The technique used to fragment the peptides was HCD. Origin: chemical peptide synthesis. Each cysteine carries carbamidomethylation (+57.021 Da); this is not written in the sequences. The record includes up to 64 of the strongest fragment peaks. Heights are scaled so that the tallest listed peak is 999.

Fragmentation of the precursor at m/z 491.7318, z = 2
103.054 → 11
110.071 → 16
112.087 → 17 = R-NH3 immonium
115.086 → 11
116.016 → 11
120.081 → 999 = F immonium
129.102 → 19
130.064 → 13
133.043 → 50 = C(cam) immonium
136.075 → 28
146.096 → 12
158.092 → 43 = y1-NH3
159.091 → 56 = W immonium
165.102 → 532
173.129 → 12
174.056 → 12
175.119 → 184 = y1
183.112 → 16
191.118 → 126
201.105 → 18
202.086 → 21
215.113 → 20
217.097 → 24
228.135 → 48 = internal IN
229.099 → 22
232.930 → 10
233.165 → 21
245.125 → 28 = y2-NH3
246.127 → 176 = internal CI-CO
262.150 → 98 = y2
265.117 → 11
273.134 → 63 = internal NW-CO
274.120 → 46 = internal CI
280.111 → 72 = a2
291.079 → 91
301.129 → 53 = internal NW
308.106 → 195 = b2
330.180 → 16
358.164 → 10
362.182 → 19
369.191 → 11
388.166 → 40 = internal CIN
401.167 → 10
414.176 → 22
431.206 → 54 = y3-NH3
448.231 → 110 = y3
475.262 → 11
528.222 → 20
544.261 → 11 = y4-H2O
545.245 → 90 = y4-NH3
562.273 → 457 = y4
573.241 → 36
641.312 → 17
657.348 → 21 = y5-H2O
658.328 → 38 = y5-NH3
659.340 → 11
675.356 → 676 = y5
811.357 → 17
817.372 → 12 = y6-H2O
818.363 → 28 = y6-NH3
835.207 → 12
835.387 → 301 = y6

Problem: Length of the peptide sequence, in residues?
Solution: Length: 7 residues.

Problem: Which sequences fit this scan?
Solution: FCINWSR
Reliability: high, 99%

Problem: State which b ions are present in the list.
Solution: b2.

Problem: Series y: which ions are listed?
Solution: y1, y2, y3, y4, y5 and y6.